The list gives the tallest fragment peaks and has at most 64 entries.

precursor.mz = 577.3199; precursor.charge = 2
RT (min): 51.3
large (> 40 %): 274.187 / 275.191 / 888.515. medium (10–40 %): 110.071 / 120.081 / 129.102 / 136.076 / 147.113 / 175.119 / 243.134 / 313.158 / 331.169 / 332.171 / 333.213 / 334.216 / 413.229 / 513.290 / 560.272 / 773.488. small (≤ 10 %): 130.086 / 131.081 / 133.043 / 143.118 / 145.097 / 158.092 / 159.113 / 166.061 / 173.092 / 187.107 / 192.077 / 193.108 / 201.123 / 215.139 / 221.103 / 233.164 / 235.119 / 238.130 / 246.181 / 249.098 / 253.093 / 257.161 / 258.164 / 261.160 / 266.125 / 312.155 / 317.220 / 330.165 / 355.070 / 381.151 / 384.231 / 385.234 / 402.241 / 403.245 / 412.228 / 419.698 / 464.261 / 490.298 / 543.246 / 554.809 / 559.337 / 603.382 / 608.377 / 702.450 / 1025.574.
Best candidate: [Carbamidomethyl]-AHDAVLTLTR
Conf.: highly likely, 85%
Molecular formula: C49H84N16O16; Matched intensity: 23%; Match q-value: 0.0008; Protein's organism: Bos taurus; Observed mass: 1152.625 Da
Identified fragments:
ion	m/z
H immonium	110.071
y1-NH3	158.092
y1	175.119
a2	238.130
b2	266.125
b3	381.151
y4	490.298
y9(2+)	513.290
y5	603.382
y6	702.450
y7	773.488
y8	888.515
y9	1025.574

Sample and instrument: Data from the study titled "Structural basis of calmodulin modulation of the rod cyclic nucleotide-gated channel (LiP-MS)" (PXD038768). Origin (species): Bos taurus. Conditions of this sample: material: rod outer segment membranes. Proteins were digested with trypsin. Which instrument and fragmentation? Orbitrap Exploris 480 and HCD.